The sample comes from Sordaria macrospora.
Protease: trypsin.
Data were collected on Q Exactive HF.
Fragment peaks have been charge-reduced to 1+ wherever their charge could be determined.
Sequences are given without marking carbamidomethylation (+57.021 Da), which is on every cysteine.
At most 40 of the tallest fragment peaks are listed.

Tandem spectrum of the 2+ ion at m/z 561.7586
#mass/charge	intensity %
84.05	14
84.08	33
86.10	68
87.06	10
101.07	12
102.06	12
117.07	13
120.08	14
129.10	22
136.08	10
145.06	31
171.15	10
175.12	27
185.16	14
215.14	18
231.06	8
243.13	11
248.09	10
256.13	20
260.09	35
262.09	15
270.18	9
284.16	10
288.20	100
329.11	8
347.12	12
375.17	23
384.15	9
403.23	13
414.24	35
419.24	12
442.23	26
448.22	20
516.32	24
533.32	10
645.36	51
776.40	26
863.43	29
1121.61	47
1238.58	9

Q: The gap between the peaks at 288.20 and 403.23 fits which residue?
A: The residue matching the gap of 115.03 is aspartate (D), residue mass 115.03.

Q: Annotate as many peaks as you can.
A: 84.05 immonium E-H2O, 86.10 immonium L/I, 102.06 immonium E, 117.07 a_2, 145.06 b_2, 175.12 y_1, 215.14 int EL-CO, 243.13 int EL, 260.09 b_3, 288.20 y_2, 329.11 b_4-H2O, 347.12 b_4, 403.23 y_3, 516.32 y_4, 645.36 y_5, 776.40 y_6, 863.43 y_7

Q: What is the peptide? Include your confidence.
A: SGDSMELDIR, very strong